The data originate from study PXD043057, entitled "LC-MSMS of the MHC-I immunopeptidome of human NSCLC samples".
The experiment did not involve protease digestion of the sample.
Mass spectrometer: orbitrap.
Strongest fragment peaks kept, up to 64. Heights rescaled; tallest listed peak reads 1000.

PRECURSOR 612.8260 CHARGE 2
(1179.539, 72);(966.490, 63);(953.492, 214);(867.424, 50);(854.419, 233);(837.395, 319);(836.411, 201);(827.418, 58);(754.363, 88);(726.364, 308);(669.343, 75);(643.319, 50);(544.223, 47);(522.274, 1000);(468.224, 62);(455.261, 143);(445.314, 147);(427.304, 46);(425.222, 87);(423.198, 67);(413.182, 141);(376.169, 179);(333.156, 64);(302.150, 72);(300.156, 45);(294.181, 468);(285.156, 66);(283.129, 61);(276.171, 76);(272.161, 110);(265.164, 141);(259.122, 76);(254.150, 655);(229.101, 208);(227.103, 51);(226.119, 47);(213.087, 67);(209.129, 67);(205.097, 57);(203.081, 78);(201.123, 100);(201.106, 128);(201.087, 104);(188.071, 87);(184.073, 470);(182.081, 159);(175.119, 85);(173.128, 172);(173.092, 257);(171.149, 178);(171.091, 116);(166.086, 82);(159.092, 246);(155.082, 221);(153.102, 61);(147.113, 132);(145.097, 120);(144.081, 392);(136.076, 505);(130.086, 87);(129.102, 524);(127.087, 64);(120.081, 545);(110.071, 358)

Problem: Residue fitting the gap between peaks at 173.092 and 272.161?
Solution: The residue matching the gap of 99.069 is valine (V), residue mass 99.068.

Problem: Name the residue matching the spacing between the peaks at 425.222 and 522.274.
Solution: Spacing 97.052 -> proline (P), residue mass 97.053.

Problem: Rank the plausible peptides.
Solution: ATVVQGFPMFK (prob. 0.99)

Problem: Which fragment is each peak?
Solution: 522.274 y4; 254.150 b3-H2O; 120.081 Imm-F; 129.102 y1-H2O; 294.181 y2; 837.395 y7-NH3; 726.364 y6; 173.092 b2; 854.419 y7; 155.082 b2-H2O; 953.492 y8; 229.101 internal PM; 376.169 internal FPM; 173.128 internal TV-CO; 147.113 y1; 201.106 internal PM-CO; 145.097 a2; 272.161 b3; 201.123 internal TV; 130.086 y1-NH3; 425.222 y3; 276.171 y2-H2O; 669.343 y5; 302.150 internal GFP; 285.156 internal VQG; 333.156 internal QGF; 205.097 internal GF

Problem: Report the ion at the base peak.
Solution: m/z 522.274 corresponds to y4, i.e. the last 4 residues (PMFK), charge 1+.